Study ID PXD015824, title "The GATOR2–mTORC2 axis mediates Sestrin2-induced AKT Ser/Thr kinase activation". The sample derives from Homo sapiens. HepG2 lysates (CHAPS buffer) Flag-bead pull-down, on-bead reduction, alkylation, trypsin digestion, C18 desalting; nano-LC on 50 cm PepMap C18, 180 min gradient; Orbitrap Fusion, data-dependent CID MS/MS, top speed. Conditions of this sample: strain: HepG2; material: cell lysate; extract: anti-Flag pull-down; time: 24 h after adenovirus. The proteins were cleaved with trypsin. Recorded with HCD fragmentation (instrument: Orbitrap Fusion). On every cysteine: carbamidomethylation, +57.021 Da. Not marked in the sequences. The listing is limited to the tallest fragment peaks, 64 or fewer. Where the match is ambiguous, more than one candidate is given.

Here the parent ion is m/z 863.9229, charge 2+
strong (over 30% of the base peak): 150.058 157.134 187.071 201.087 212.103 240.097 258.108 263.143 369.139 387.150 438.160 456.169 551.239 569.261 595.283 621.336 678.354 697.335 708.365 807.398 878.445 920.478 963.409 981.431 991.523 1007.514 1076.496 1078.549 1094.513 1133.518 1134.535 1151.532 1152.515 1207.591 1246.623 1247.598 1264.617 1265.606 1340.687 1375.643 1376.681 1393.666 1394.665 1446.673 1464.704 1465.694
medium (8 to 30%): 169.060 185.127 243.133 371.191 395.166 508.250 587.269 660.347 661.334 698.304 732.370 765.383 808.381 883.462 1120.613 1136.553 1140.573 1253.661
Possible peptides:
- EGAESLEQHLGLEALM: 99%
Formula: C73H119N19O27S
Share of listed intensity explained: 55%
Backbone bonds with an ion: 13 of 15
Protein's organism: Homo sapiens
Precursor neutral mass: 1725.831 Da
Peak identities: 1133.52 b11-H2O, 201.09 int. AE, 1151.53 b11, 150.06 y1, 263.14 y2, 981.43 b9, 1094.51 b10, 1394.67 b13 isotope, 369.14 b4-H2O, 456.17 b5-H2O, 1446.67 b14-H2O, 1375.64 b13-H2O, 258.11 b3, 1393.67 b13, 1464.70 b14, 187.07 b2, 963.41 b9-H2O, 1247.60 b12-NH3, 1076.50 b10-H2O, 387.15 b4, 157.13 int. AL-CO, 1264.62 b12, 697.34 b13(2+), 240.10 b3-H2O, 1340.69 y12, 569.26 b6-H2O, 185.13 int. AL, 508.25 int. LEQH, 698.30 b7-H2O, 1140.57 y10, 883.46 y8, 169.06 b2-H2O, 371.19 int. LEQ, 587.27 b6, 395.17 int. EQH, 243.13 int. LE, 1253.66 y11